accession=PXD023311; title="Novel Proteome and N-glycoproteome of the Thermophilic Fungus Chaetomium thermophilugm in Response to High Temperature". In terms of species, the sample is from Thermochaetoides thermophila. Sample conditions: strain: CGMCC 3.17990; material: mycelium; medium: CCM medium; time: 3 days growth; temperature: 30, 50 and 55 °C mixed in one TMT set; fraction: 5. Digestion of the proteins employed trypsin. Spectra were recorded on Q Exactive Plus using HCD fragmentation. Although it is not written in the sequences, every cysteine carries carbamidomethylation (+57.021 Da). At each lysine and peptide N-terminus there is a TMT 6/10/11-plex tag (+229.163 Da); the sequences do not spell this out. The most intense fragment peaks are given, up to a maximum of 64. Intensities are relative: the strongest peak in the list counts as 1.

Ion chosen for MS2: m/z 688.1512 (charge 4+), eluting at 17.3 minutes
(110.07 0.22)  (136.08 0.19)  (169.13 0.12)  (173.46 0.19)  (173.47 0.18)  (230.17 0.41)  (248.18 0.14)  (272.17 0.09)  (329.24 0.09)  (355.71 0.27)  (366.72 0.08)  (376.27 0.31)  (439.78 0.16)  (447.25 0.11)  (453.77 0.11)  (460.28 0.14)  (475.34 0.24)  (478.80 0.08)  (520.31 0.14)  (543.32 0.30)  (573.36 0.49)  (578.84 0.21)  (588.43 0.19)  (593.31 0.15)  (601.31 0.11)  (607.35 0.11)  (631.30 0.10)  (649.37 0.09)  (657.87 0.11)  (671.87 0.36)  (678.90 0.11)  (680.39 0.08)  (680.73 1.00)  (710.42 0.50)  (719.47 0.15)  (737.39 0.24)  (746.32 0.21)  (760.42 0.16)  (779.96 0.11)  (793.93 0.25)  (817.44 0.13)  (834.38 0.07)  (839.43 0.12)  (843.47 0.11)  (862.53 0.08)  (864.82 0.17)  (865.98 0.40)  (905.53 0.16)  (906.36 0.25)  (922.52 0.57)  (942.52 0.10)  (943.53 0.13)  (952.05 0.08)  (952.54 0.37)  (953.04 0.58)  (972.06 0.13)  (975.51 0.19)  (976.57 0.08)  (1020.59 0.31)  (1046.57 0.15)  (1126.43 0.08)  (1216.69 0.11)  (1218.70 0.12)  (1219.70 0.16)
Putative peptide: VMLHPVLGDECKPRPSVK - 99%
Modified residues: only the fixed ones | Chemical formula: C114[13C]12H212N29[15N]3O31S2 | Theoretical neutral mass: 2748.5751 Da | Precursor mass error: +0.2 ppm | Intensity explained: 42% | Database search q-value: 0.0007 | From protein: mRNA export factor GLE2 (GLE2, G0SEA3) | Location: 338-355 | Neutral mass: 2748.576 Da
Peaks accounted for:
(110.07 0.22) [imm. H]  (136.08 0.19) [?]  (169.13 0.12) [?]  (173.46 0.19) [?]  (173.47 0.18) [?]  (230.17 0.41) [cleaved tag]  (248.18 0.14) [?]  (272.17 0.09) [?]  (329.24 0.09) [b1]  (355.71 0.27) [b4^2+]  (366.72 0.08) [?]  (376.27 0.31) [y1]  (439.78 0.16) [?]  (447.25 0.11) [?]  (453.77 0.11) [b6^2+]  (460.28 0.14) [b2]  (475.34 0.24) [y2]  (478.80 0.08) [?]  (520.31 0.14) [y9^3+]  (543.32 0.30) [?]  (573.36 0.49) [b3]  (578.84 0.21) [?]  (588.43 0.19) [?]  (593.31 0.15) [?]  (601.31 0.11) [?]  (607.35 0.11) [?]  (631.30 0.10) [?]  (649.37 0.09) [?]  (657.87 0.11) [?]  (671.87 0.36) [?]  (678.90 0.11) [?]  (680.39 0.08) [?]  (680.73 1.00) [y14^3+]  (710.42 0.50) [b4]  (719.47 0.15) [?]  (737.39 0.24) [?]  (746.32 0.21) [?]  (760.42 0.16) [?]  (779.96 0.11) [y9^2+]  (793.93 0.25) [?]  (817.44 0.13) [?]  (834.38 0.07) [?]  (839.43 0.12) [?]  (843.47 0.11) [?]  (862.53 0.08) [?]  (864.82 0.17) [?]  (865.98 0.40) [y11^2+]  (905.53 0.16) [?]  (906.36 0.25) [?]  (922.52 0.57) [y12^2+]  (942.52 0.10) [?]  (943.53 0.13) [?]  (952.05 0.08) [?]  (952.54 0.37) [?]  (953.04 0.58) [?]  (972.06 0.13) [y13^2+]  (975.51 0.19) [?]  (976.57 0.08) [?]  (1020.59 0.31) [y14^2+]  (1046.57 0.15) [?]  (1126.43 0.08) [?]  (1216.69 0.11) [?]  (1218.70 0.12) [?]  (1219.70 0.16) [?]